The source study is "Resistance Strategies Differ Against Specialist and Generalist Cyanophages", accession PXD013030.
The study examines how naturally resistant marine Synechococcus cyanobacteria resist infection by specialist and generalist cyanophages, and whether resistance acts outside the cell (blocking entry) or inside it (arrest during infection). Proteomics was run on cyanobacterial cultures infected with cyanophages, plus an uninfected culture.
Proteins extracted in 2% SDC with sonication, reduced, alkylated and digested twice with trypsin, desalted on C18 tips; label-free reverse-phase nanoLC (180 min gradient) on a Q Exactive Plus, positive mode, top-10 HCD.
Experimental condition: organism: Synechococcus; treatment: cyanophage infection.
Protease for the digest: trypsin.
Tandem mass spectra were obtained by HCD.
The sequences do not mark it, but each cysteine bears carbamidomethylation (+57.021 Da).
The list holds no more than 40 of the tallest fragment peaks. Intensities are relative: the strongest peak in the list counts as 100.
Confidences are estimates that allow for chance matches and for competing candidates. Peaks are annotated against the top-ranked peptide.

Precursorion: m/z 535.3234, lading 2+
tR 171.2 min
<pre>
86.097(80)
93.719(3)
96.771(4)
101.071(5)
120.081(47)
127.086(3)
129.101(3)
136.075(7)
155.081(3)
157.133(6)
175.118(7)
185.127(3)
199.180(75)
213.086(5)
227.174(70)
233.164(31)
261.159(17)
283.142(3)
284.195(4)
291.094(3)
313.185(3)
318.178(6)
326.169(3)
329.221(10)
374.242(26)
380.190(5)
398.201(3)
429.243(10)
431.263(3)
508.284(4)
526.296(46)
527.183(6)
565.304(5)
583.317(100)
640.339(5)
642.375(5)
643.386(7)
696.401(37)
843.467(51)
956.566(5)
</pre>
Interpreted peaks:
429.24	y5
526.30	y6 +P
583.32	y7 +G
696.40	y8 +L
843.47	y9 +F
227.17	b2 +LL
374.24	b3 +F
129.10	y1-18
199.18	a2
127.09	internal-GP-28
155.08	internal-GP
233.16	internal-LF-28
261.16	internal-LF
318.18	internal-FLG
380.19	internal-PPGAG
431.26	internal-LFLG
86.10	imm(L/I)
120.08	imm(F)
Top hit: LLFLGPPGAGK
Reliability: very high
Modified residues: none
Molecular formula: C52H84N12O12
Monoisotopic mass: 1068.6332 Da
Error: -0.9 ppm
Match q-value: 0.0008
Observed mass: 1068.632 Da
Residues whose order the peaks leave open: P7-K11